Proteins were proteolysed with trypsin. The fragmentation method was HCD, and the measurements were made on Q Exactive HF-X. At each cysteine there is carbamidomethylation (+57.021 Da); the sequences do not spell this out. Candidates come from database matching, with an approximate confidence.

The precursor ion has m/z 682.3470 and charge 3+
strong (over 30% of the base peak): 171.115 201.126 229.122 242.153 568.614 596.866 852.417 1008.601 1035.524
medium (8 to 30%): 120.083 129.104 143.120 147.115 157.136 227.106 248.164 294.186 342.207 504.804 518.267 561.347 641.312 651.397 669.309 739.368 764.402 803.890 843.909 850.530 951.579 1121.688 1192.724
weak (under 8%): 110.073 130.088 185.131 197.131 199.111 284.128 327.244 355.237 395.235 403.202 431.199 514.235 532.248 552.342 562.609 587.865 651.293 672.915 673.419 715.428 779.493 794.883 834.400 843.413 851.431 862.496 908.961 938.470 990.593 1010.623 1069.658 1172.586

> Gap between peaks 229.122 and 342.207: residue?
The separation is 113.085, consistent with leucine or isoleucine (L/I) at residue mass 113.084.

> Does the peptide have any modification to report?
None to report.

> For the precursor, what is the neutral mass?
Neutral mass: 2044.019 Da; formula: (m/z − 1.00728) × 3.

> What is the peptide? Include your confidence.
- DLLPEGFTHPSSPNGTFTK (confident, 99%)

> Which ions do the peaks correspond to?
110.073,imm H
120.083,imm F
129.104,y1-H2O
130.088,y1-NH3
147.115,y1
199.111,int. PE-CO
201.126,a2
227.106,int. PE
229.122,b2
248.164,y2
284.128,int. PEG
342.207,b3
395.235,y3
431.199,int. PEGF
518.267,y10^2
532.248,int. PEGFT
568.614,y16^3
641.312,b12^2
669.309,int. PEGFTH
739.368,y14^2
764.402,y7
794.883,y15-H2O^2
803.890,y15^2
843.413,y16-H2O^2
843.909,y16-NH3^2
851.431,y8
852.417,y16^2
908.961,y17^2
938.470,y9
1035.524,y10
1172.586,y11
Probable co-eluting peptide: AVALGTAKPFLFK (2+), giving b2 171.115, b3 242.153, y2 294.186, b4 355.237, y5 651.397, y6 779.493, y7 850.530, y8 951.579, y9 1008.601, b11 1069.658, y10 1121.688, y11 1192.724